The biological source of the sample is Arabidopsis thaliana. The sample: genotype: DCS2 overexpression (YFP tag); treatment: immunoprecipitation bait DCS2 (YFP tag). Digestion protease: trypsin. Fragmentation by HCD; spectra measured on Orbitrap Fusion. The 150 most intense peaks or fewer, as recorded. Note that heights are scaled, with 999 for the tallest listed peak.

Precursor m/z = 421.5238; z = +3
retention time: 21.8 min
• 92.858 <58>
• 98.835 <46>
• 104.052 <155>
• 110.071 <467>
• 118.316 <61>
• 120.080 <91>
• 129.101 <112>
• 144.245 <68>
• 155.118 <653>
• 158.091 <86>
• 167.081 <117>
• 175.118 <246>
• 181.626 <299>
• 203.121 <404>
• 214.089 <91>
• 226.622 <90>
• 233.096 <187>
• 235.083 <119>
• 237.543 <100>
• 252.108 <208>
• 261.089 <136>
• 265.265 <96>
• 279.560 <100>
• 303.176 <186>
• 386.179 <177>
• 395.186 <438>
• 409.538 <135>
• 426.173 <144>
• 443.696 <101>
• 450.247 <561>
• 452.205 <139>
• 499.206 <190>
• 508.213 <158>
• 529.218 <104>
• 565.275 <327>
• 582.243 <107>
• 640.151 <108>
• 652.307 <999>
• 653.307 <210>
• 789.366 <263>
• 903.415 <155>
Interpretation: VMENHSDFAGR [0.99]
Mods: none | Elemental formula: C52H79N17O18S | Calculated mass: 1261.5510 Da | Precursor error: -1.1 ppm | Explained intensity: 68% | Bond coverage: 8 of 10 | Order taken from the database: M2-E3, A9-G10
Matched peaks: 175.118 [y1], 303.176 [y3], 450.247 [y4], 565.275 [y5], 652.307 [y6], 789.366 [y7], 395.186 [y7²⁺], 903.415 [y8], 452.205 [y8²⁺], 582.243 [y10²⁺], 158.091 [y1-NH3], 386.179 [y7-H2O²⁺], 443.696 [y8-NH3²⁺], 508.213 [y9-NH3²⁺], 203.121 [a2], 233.096 [int ME-CO], 252.108 [int NH], 261.089 [int ME], 104.052 [M immonium], 110.071 [H immonium], 120.080 [F immonium], 653.307 [y6 iso1]